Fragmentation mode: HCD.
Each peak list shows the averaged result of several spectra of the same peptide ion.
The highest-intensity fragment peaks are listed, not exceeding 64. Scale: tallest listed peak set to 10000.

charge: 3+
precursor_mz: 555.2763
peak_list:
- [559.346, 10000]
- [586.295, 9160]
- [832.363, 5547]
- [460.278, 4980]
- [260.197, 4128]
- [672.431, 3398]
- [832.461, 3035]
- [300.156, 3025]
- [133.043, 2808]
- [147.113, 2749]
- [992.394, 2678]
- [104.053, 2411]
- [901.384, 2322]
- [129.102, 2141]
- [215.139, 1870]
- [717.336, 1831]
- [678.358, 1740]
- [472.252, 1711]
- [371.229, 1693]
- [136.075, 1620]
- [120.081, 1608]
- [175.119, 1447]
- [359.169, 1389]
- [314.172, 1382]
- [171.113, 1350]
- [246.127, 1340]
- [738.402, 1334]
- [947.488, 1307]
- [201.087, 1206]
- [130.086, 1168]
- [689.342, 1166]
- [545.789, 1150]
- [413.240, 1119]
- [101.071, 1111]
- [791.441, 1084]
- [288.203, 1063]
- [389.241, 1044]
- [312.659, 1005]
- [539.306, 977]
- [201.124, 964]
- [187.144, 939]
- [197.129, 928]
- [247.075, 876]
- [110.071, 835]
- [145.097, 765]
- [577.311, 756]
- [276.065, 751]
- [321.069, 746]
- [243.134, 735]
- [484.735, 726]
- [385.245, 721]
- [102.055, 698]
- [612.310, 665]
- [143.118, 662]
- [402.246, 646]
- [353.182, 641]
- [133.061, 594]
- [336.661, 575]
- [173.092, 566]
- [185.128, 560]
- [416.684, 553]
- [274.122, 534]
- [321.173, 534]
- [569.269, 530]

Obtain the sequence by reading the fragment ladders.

From precursor m/z 555.2763 and charge 3+, the neutral mass comes to 1662.807 Da.

y ladder, read from the C-terminal end, beginning with water plus a proton (19.018):
y1 147.113: +128.095 = K
y2 260.197: +113.084 = L/I
y3 389.241: +129.044 = E
y4 460.278: +71.037 = A
y5 559.346: +99.068 = V
y6 672.431: +113.085 = L/I
y 832.461: +160.030 = a gap that fits C + G (order open)
y 947.488: +115.027 = D
From the last y ion to the whole peptide (MH+): 716.33 = an unread stretch

Series: b; read from: N-terminus; start: a proton (1.007):
b 359.169: +358.162 = an unread stretch
b 472.252: +113.083 = L/I
b 586.295: +114.043 = N
b 717.336: +131.041 = M
b 832.363: +115.027 = D
b 992.394: +160.031 = a gap that fits C + G (order open)

What the steps support is {358.162}LNMD{160.031}LVAELK; they leave the rest open. L stands for leucine or isoleucine, which have the same mass.

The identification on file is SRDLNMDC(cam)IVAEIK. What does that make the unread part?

- SRD: calculated 358.160, observed 358.162
- C(cam): calculated 160.031, observed 160.031
The peptide's calculated mass is 1662.807 Da.

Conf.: confident, 99%
Annotated peaks: 102.06: imm(E), 104.05: imm(M), 129.10: y1-H2O, 130.09: y1-NH3, 133.04: imm(C(cam)), 143.12: internal VA-CO, 147.11: y1, 171.11: internal VA, 173.09: internal AE-CO, 201.09: internal AE, 215.14: internal EI-CO, 243.13: internal EI, 246.13: internal C(cam)I-CO, 247.08: internal MD, 260.20: y2, 274.12: internal C(cam)I, 276.07: internal DC(cam), 300.16: internal VAE, 314.17: internal AEI, 359.17: b3, 371.23: y3-H2O, 389.24: y3, 413.24: internal IVAE, 416.68: b7++, 460.28: y4, 472.25: b4, 559.35: y5, 569.27: b5-NH3, 586.30: b5, 672.43: y6, 689.34: a6, 717.34: b6, 832.36: b7, 832.46: y7, 947.49: y8, 992.39: b8